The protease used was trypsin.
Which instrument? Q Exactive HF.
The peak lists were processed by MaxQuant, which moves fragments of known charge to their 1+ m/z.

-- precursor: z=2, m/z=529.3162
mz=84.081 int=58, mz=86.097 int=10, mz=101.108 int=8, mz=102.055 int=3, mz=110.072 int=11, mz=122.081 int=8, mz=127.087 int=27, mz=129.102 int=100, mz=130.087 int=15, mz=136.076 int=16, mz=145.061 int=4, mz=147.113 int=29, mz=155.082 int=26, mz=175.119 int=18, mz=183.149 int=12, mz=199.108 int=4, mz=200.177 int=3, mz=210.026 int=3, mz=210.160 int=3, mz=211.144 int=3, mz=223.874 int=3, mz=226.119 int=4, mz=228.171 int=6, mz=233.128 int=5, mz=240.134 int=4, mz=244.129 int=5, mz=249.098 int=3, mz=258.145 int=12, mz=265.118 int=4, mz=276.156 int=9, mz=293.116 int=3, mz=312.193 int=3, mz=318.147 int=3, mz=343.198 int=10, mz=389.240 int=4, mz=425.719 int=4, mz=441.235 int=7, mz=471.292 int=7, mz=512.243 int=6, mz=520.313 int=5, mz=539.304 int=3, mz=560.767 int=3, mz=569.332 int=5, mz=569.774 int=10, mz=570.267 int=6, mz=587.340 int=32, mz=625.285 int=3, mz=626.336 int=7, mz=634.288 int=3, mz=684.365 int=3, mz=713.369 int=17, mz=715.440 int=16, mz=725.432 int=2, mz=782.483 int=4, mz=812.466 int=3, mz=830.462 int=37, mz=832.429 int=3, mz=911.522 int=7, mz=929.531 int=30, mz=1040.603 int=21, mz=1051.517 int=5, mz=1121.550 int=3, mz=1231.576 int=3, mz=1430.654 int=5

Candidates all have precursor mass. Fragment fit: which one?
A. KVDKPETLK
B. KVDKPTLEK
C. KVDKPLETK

Best fit: B
b and y ions matched in the spectrum: 9 for A, 12 for B and 9 for C.

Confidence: secure, 99%
Annotation: {"84.081": "K-NH3 immonium", "86.097": "L/I immonium", "101.108": "a1", "102.055": "E immonium", "129.102": "y1-H2O", "130.087": "y1-NH3", "147.113": "y1", "200.177": "a2", "210.160": "b2-H2O", "211.144": "b2-NH3", "228.171": "b2", "258.145": "y2-H2O", "276.156": "y2", "312.193": "internal PTL", "343.198": "b3", "389.240": "y3", "441.235": "internal PTLE", "471.292": "b4", "520.313": "precursor-H2O²⁺", "569.332": "y5-H2O", "587.340": "y5", "715.440": "y6", "782.483": "b7", "830.462": "y7", "911.522": "b8", "929.531": "y8"}